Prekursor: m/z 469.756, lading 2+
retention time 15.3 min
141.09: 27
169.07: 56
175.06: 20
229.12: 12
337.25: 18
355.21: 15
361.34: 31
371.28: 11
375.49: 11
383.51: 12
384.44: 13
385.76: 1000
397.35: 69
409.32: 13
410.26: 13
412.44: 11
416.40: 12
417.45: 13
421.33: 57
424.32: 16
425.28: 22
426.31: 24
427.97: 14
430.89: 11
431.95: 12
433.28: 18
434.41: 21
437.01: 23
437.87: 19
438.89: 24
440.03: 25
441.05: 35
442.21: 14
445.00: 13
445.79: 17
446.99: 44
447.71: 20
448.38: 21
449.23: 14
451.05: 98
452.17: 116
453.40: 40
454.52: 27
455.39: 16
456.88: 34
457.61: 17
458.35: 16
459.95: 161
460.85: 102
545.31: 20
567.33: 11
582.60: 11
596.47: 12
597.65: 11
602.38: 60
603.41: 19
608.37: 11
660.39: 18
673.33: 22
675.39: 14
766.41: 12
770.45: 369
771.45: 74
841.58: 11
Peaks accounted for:
602.38  y5
673.33  y6 +A
770.45  y7 +P
385.76  y7++
421.33  y8++ +A
169.07  b2 +PA
141.09  a2
603.41  y5 M+1
771.45  y7 M+1
Possible identities:
1) PAPAGEQLR, 0.99
PTMs: none; Formula: C40H67N13O13; Calculated mass: 937.4981 Da; Intensity explained: 54%; Protein match: Nucleolar protein 6 (NOL6, Q9H6R4); Protein's organism: Homo sapiens; Neutral mass: 937.497 Da

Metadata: The sample analysed here came from Homo sapiens. Sample conditions: strain: HEK293T; material: cells; treatment: bait: MALAT1-targeting guide RNA; method: CARPID proximity labelling, LC-MS/MS. For digestion, trypsin was used. Fragment tolerance: 0.5 m/z.